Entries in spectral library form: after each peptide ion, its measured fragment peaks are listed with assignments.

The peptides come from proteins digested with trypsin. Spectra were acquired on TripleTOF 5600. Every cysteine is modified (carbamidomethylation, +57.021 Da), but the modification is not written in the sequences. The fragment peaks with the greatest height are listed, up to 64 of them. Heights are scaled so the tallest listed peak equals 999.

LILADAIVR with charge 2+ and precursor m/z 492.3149
157.135 36
175.118 58 y_1+
185.128 21 int(LA)
199.180 278 a_2+
227.174 192 b_2+
257.160 58 y_2-NH3+
258.110 42 int(ADA)
274.182 21 y_2+
274.196 12
284.196 15 int(AIV)
298.213 15 int(ILA)
300.154 97 int(LAD)
325.211 12
340.264 36 b_3+
343.203 30
370.243 15 y_3-NH3+
371.190 76 int(LADA)
379.230 33 y_7++
387.275 25 y_3+
389.957 22
411.297 21 b_4+
413.222 12
438.266 13
456.284 21
458.302 186 y_4+
458.320 74
484.272 22
556.315 12 y_5-NH3+
573.314 46
573.334 174 y_5+
583.331 12
644.351 95
644.383 259 y_6+
757.407 96
757.456 999 y_7+
870.540 64 y_8+
983.617 103 prec+
Confidence: 99%

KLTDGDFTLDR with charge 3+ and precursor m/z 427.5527
103.052 103
116.067 100
120.077 688
121.084 125
129.100 201
158.094 101 y_1-NH3+
175.115 304
187.138 125
217.080 182
227.064 100
273.115 281 y_2-NH3+
274.099 107
288.076 100
290.143 354 y_2+
343.235 126 b_3+
371.127 100
386.206 126 y_3-NH3+
389.134 139 int(TDGD)
403.229 999 y_3+
409.251 89
421.550 151 prec-H2O+++
444.283 75
458.263 82 b_4+
472.167 76
504.258 306
504.280 432 y_4+
557.374 76
584.295 57
585.284 114
586.254 57
613.294 57 b_6-NH3+
630.296 409
630.329 203
633.348 107
634.336 126
651.346 226 y_5+
711.428 76
711.442 107
748.356 50 y_6-H2O+
749.378 50
759.367 50 b_7-H2O+
777.400 153
805.383 107 y_7-H2O+
878.441 51 b_8+
879.395 51
1013.413 57
Confidence: 99%

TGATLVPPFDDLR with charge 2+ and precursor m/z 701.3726
175.117 15 y_1+
212.101 20 b_3-H2O+
215.140 14 int(TL)
230.116 26 b_3+
235.104 13
254.150 12
271.177 11 y_2-NH3+
288.203 88 y_2+
295.136 12
313.151 59 b_4-H2O+
325.186 14
331.160 33 b_4+
367.197 10
397.245 11
398.245 26
403.215 12
403.230 18 y_3+
408.221 25
412.220 17
416.246 20
416.266 14
426.224 26
426.239 82 b_5-H2O+
442.273 13
444.246 84 b_5+
475.188 11
480.287 24
497.302 21
498.290 18
507.288 15
515.315 35
525.278 11
525.304 97 b_6-H2O+
543.312 274 b_6+
553.268 11
572.239 22 int(PPFDD)
665.325 13 y_5+
762.375 34 y_6+
841.438 12
842.419 18 y_7-NH3+
859.412 186
859.437 999 y_7+
860.468 22
884.426 11
958.457 24
958.497 110 y_8+
958.527 30
1071.563 22
1071.595 23 y_9+
1172.634 13 y_10+
1173.583 24
1401.734 333 prec+
1865.937 15
2101.009 72
Confidence: 99%